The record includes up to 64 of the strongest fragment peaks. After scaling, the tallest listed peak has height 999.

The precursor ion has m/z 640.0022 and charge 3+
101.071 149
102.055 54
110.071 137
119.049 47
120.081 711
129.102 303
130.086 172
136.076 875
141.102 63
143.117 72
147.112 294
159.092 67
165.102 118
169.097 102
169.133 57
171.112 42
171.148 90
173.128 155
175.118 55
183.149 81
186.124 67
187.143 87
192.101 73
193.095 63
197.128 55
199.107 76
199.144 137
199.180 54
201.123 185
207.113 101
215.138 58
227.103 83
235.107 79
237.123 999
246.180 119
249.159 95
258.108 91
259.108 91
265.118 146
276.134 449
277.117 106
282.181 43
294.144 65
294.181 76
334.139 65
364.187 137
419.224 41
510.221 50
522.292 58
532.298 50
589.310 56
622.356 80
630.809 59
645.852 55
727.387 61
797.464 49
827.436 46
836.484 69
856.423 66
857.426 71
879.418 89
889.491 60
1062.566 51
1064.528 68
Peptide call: TYSLYLLK[Carbamidomethyl]NQDFEVK (confidence 90%)
PTMs: carbamidomethylation on K8; Formula: C89H136N20O27; Mass error: -1.9 ppm; Intensity explained: 60%; Cleavages seen: 9 of 14; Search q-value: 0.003; Precursor neutral mass: 1916.985 Da
Ion assignments:
101.071 149 immonium Q
102.055 54 immonium E
110.071 137 n/a
119.049 47 n/a
120.081 711 immonium F
129.102 303 y1-18
130.086 172 y1-17
136.076 875 immonium Y
141.102 63 n/a
143.117 72 n/a
147.112 294 y1
159.092 67 n/a
165.102 118 n/a
169.097 102 n/a
169.133 57 n/a
171.112 42 n/a
171.148 90 n/a
173.128 155 SL-28 internal
175.118 55 n/a
183.149 81 n/a
186.124 67 n/a
187.143 87 n/a
192.101 73 n/a
193.095 63 n/a
197.128 55 n/a
199.107 76 n/a
199.144 137 n/a
199.180 54 n/a
201.123 185 SL internal
207.113 101 n/a
215.138 58 n/a
227.103 83 n/a
235.107 79 n/a
237.123 999 a2
246.180 119 y2
249.159 95 n/a
258.108 91 n/a
259.108 91 FE-18 internal
265.118 146 b2
276.134 449 n/a
277.117 106 FE internal
282.181 43 n/a
294.144 65 n/a
294.181 76 n/a
334.139 65 b3-18
364.187 137 YSL internal
419.224 41 n/a
510.221 50 n/a
522.292 58 y4
532.298 50 n/a
589.310 56 y9(2+)
622.356 80 n/a
630.809 59 n/a
645.852 55 y10(2+)
727.387 61 y11(2+)
797.464 49 n/a
827.436 46 y13(2+)
836.484 69 n/a
856.423 66 n/a
857.426 71 n/a
879.418 89 y7
889.491 60 n/a
1062.566 51 n/a
1064.528 68 y8

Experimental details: The protease used was trypsin. The instrument was Q Exactive, and the fragmentation method was HCD.